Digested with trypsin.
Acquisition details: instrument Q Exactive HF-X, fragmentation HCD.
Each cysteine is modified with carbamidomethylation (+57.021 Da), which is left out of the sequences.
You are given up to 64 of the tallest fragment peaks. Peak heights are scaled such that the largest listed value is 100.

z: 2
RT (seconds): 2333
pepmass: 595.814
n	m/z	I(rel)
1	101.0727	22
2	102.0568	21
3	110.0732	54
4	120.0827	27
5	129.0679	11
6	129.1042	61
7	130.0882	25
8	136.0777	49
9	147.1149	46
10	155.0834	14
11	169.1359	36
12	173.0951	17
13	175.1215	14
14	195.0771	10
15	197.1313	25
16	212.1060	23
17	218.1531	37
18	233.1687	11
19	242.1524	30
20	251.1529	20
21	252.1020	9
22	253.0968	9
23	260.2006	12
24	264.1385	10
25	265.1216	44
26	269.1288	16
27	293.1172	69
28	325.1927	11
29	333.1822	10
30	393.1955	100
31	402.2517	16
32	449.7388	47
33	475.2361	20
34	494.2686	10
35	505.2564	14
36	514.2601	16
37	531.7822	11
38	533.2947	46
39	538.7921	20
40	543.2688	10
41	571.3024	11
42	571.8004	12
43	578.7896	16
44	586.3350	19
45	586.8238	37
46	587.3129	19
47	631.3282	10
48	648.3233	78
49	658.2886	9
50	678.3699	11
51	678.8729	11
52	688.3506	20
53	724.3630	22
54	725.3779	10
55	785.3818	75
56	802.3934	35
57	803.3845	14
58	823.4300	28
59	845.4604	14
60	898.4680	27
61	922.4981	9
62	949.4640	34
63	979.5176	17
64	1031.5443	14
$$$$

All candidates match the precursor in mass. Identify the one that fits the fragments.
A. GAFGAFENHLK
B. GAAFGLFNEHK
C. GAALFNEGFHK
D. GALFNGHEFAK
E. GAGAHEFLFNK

Best fit: D
b and y ions that find a matching peak: 4 for A, 3 for B, 3 for C, 11 for D and 3 for E.

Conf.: 90%
Peak labels: y1 at 147.1149, y2 at 218.1531, y4 at 494.2686, y5 at 631.3282, y6 at 688.3506, y7 at 802.3934, y8 at 949.4640, y8++ at 475.2361, y9++ at 531.7822, b2 at 129.0679, b3 at 242.1524, y1-H2O at 129.1042, y1-NH3 at 130.0882, b6-NH3 at 543.2688, a2 at 101.0727, imm E at 102.0568, imm H at 110.0732, imm F at 120.0827
Further peaks fit a co-eluting peptide: NPGVVEYVDAK (2+, m/z 595.81): b2 at 212.1060, b3 at 269.1288, y3 at 333.1822, y6 at 724.3630, y7 at 823.4300, y8 at 922.4981, y9 at 979.5176